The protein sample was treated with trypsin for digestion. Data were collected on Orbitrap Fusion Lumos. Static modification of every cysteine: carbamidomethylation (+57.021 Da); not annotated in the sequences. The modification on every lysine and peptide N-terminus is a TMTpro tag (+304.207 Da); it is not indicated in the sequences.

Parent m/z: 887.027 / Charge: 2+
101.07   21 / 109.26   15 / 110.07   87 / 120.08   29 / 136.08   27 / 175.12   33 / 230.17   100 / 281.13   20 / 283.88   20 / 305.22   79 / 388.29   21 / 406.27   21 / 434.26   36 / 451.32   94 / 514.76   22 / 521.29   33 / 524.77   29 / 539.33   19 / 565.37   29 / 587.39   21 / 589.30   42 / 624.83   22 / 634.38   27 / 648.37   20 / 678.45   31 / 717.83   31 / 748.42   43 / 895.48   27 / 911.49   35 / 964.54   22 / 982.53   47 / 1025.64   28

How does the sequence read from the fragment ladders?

Converting the precursor at m/z 887.027 (2+) to neutral mass gives 1772.039 Da.

y ladder, read from the C-terminal end, beginning with water plus a proton (19.018):
y1 451.32: +432.30 = K(+304.21)
y2 565.37: +114.05 = N
y3 678.45: +113.08 = L/I
y? 1025.64: +347.19 = a stretch of undetermined residues
Between the last y ion and the whole peptide (MH+): 747.41 = a stretch of undetermined residues

From a start of one proton (1.007), the b ions read from the N-terminal end:
b1 434.26: +433.25 = E with the terminal +304.21
b2 521.29: +87.03 = S
b3 634.38: +113.09 = L/I
b4 748.42: +114.04 = N
b5 895.48: +147.06 = F
b6 982.53: +87.05 = S

b 982.53 plus y 678.45 differs from the neutral mass plus two protons by 113.07 = L/I

The spectrum is assigned to ESINFSILNK, calculated mass 1772.033 Da. The ladders do not distinguish L from I.

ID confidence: high
Peak labels:
451.32	y1
565.37	y2
678.45	y3
1025.64	y6
434.26	b1
521.29	b2
634.38	b3
748.42	b4
895.48	b5
982.53	b6
406.27	a1
120.08	imm. F
305.22	whole tag